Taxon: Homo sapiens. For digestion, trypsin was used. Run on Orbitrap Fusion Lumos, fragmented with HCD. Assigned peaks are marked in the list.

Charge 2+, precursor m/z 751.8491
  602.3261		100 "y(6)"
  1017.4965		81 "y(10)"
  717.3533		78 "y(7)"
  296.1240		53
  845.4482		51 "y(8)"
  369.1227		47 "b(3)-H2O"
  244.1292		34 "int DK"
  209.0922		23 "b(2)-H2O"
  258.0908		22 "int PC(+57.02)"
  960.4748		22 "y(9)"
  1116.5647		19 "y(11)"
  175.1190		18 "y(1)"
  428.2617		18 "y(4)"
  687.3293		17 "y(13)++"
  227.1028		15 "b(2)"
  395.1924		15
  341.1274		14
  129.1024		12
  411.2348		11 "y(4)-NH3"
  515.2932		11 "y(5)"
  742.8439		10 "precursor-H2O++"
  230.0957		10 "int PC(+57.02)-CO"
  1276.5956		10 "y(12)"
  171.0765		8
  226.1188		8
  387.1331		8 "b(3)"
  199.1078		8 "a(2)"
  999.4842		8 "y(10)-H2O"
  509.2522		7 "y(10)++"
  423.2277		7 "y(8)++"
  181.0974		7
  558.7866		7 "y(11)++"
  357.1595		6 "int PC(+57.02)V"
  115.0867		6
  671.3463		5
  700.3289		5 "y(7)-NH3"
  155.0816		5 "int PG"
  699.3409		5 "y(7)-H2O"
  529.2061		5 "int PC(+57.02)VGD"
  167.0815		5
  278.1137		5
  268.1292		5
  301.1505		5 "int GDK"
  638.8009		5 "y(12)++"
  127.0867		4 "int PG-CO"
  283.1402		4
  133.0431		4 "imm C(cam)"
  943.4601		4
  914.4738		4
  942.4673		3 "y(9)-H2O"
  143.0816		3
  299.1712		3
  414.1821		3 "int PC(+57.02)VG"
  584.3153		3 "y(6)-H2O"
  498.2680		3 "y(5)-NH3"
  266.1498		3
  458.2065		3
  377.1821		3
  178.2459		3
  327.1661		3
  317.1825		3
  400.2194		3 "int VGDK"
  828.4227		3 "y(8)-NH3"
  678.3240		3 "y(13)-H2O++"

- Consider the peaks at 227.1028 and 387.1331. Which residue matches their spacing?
  The difference is 160.0303, which corresponds to cysteine (C) with carbamidomethylation, residue mass 160.0306.

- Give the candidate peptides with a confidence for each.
  (+27.99)-TPC(+57.02)VGDKDSSPGVR
Certainty: 0.85
Runners-up: T(+27.99)PC(+57.02)VGDKDSSPGVR (0.05)
Localization is not certain.

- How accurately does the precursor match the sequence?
  Theoretical m/z 751.8488; mass error +0.4 ppm.

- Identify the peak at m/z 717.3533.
  At m/z 717.3533: y(7), corresponding to the last 7 residues (DSSPGVR), charge 1+.

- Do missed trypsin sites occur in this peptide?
  1 missed, following K7.